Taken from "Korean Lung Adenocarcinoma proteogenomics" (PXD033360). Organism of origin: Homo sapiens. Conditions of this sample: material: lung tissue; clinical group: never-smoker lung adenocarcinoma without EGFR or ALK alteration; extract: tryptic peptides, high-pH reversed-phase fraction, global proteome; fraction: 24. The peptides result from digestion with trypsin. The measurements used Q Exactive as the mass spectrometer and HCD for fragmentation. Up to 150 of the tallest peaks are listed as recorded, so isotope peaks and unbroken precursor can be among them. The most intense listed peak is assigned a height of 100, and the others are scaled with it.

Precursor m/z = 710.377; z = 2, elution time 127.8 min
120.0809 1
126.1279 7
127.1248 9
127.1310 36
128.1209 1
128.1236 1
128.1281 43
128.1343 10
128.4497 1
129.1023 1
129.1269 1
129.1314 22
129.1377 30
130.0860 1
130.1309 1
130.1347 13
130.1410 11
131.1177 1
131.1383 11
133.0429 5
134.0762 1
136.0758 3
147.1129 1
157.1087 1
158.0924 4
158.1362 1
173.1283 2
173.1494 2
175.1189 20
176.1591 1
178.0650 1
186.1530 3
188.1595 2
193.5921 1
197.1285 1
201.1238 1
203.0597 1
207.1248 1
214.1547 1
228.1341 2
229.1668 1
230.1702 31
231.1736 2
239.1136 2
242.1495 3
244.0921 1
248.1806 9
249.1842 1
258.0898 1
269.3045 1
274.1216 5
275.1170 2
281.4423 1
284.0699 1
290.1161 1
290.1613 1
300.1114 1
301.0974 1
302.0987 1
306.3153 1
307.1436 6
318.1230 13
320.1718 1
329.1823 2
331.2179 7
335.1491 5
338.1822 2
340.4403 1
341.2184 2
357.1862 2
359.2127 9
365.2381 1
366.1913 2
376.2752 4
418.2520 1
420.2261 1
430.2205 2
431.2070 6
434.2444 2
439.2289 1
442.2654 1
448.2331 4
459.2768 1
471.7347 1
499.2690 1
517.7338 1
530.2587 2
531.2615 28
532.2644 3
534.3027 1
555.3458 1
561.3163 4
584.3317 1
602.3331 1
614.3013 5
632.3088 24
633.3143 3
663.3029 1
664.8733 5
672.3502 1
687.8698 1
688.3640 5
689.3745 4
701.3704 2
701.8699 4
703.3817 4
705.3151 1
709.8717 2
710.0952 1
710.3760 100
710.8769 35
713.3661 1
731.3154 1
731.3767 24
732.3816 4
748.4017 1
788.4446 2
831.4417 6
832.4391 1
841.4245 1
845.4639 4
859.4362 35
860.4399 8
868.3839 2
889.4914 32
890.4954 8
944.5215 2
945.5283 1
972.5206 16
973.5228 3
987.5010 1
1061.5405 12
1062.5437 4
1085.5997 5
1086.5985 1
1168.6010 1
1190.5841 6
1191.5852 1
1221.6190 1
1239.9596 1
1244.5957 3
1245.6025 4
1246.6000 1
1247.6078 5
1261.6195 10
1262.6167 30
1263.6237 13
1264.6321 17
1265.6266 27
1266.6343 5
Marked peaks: {"126.13": "reporter", "127.12": "reporter", "127.13": "reporter", "128.12": "reporter", "128.13": "reporter", "128.13": "reporter", "129.13": "reporter", "129.13": "reporter", "129.14": "reporter", "130.13": "reporter", "130.13": "reporter", "130.14": "reporter", "131.14": "reporter", "133.04": "immonium C(cam)", "157.11": "y1-H2O", "158.09": "y1-NH3", "173.13": "internal TV-CO", "175.12": "y1", "201.12": "internal TV", "214.15": "internal QL-CO", "228.13": "internal VQ", "230.17": "intact tag", "231.17": "intact tag+i", "242.15": "internal QL", "274.12": "internal LC(cam)", "318.12": "y2-NH3", "329.18": "internal TVQ", "331.22": "a1", "335.15": "y2", "341.22": "internal VQL", "359.21": "b1", "430.22": "y3-H2O", "431.21": "y3-NH3", "442.27": "internal TVQL", "448.23": "y3", "531.26": "b3", "532.26": "b3+i", "561.32": "y4", "614.30": "b4-H2O", "632.31": "b4", "633.31": "b4+i", "672.35": "y5-NH3", "701.37": "precursor-H2O(2+)", "701.87": "precursor-NH3(2+)", "703.38": "a5", "710.38": "precursor(2+)", "710.88": "precursor(2+)+i", "713.37": "b5-H2O", "731.38": "b5", "732.38": "b5+i", "788.44": "y6", "831.44": "a6", "832.44": "a6+i", "841.42": "b6-H2O", "859.44": "b6", "860.44": "b6+i", "889.49": "y7", "890.50": "y7+i", "944.52": "a7", "945.53": "a7+i", "972.52": "b7", "973.52": "b7+i", "987.50": "y8-NH3", "1061.54": "y9", "1062.54": "y9+i", "1085.60": "b8", "1086.60": "b8+i"}
Match: (tmt)-EGDTVQLLC(cam)R
Reliability: 0.99
Other candidates: none
Mods: a TMT 6/10/11-plex tag on the N-terminus and carbamidomethylation on C9
Molecular formula: C56[13C]4H103N16[15N]O20S
Matched intensity: 75%
Measured neutral mass: 1418.739 Da